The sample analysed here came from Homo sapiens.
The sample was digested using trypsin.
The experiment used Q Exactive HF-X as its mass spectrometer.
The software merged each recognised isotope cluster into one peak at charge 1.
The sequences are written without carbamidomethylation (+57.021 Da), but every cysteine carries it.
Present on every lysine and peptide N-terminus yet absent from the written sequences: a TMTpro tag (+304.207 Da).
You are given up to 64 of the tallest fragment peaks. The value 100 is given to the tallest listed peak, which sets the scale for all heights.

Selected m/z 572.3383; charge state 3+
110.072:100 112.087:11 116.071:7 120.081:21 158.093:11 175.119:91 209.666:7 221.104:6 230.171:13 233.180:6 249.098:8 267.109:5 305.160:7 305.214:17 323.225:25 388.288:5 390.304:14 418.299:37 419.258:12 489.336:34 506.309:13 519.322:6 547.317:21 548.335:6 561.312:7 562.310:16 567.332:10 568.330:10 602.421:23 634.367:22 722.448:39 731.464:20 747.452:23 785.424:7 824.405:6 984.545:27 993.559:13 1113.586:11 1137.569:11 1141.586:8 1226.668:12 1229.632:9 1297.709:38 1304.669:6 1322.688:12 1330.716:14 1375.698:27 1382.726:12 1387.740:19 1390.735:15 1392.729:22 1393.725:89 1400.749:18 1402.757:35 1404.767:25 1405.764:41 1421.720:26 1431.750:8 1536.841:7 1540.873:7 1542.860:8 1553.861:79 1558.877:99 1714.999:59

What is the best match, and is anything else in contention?
- IALEFDKDR - 99%

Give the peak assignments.
175.119 -> y1; 1714.999 -> precursor; 722.448 -> y3; 1297.709 -> y8; 418.299 -> b1; 489.336 -> b2; 984.545 -> y5; 602.421 -> b3; 120.081 -> F immonium; 731.464 -> b4; 305.214 -> intact tag; 390.304 -> a1; 993.559 -> b6; 1226.668 -> y7; 112.087 -> R-NH3 immonium; 158.093 -> y1-NH3; 1113.586 -> y6

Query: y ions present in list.
y1, y3, y5, y6, y7 and y8.